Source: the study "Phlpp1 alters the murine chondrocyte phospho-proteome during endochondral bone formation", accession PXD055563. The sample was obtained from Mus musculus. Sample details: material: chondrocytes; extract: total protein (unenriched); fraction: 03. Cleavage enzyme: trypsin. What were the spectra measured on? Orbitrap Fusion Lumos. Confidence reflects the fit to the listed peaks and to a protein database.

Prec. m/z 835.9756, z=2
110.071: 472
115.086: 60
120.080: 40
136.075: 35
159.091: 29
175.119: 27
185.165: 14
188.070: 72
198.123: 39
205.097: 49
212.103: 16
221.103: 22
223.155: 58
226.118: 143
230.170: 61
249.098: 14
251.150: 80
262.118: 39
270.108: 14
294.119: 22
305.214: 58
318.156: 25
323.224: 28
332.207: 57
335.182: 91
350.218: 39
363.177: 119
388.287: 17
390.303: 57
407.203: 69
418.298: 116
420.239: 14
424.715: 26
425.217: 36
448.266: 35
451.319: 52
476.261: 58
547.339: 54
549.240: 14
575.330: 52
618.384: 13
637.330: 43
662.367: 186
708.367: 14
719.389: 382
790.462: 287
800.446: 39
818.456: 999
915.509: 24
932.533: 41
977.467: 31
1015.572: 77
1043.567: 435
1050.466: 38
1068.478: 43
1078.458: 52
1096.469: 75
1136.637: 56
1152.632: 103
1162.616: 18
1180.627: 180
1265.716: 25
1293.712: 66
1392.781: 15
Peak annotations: 110.07 is imm(H) | 120.08 is imm(F) | 198.12 is int(PQ-CO) | 223.16 is int(HL-CO) | 226.12 is int(PQ) | 251.15 is int(HL) | 305.21 is cleaved tag | 350.22 is int(HLV) | 363.18 is int(PQH) | 390.30 is a1+ | 418.30 is b1+ | 476.26 is int(PQHL) | 547.34 is b2+ | 575.33 is int(PQHLV) | 662.37 is b3+ | 719.39 is b4+ | 790.46 is a5+ | 800.45 is b5-H2O+ | 818.46 is b5+ | 915.51 is b6+ | 1015.57 is a7+ | 1043.57 is b7+ | 1152.63 is a8+ | 1162.62 is b8-H2O+ | 1180.63 is b8+ | 1265.72 is a9+ | 1293.71 is b9+ | 1392.78 is b10+
Best match: [+304.2071]-IEDGVPQHLVLF - 0.99
PTMs: a TMTpro tag on the N-terminus
Formula: C72[13C]7H124N16[15N]2O21
Monoisotopic mass: 1669.9364 Da
Precursor error: +0.1 ppm
Share of listed intensity explained: 76%
Backbone bonds with an ion: 10 of 11
Protein: Collagen alpha-3(VI) chain (Col6a3, E9PWQ3)
Protein positions: 1533-1544
Organism: Mus musculus
Specificity: one end was not made by the enzyme
Order taken from the database: L11-F12